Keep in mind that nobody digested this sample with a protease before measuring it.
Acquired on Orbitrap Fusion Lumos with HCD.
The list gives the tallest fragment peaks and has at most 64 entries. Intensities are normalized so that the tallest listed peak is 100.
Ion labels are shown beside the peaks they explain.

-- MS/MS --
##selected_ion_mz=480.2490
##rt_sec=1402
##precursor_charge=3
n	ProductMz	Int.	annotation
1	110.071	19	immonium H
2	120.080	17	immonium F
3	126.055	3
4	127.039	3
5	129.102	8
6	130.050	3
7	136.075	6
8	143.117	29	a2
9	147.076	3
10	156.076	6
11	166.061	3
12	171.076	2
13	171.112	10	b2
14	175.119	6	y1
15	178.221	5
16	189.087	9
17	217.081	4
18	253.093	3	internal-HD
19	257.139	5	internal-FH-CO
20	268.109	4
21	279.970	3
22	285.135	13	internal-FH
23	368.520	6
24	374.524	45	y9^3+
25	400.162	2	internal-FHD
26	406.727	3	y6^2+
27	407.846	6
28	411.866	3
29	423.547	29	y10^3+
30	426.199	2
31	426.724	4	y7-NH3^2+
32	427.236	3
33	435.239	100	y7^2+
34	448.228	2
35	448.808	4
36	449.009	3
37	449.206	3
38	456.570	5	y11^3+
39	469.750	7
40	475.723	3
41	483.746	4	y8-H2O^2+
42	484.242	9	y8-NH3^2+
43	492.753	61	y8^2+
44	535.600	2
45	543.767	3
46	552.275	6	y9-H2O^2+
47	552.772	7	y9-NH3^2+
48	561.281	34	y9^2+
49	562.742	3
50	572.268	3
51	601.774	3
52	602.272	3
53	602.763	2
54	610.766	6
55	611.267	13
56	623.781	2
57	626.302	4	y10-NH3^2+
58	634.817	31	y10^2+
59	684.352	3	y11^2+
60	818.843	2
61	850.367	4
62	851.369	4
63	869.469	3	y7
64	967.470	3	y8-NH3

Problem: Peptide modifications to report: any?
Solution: None to report.

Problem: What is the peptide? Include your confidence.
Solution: AVFHDGPQQQRR
Conf.: 99%
Also possible: nothing close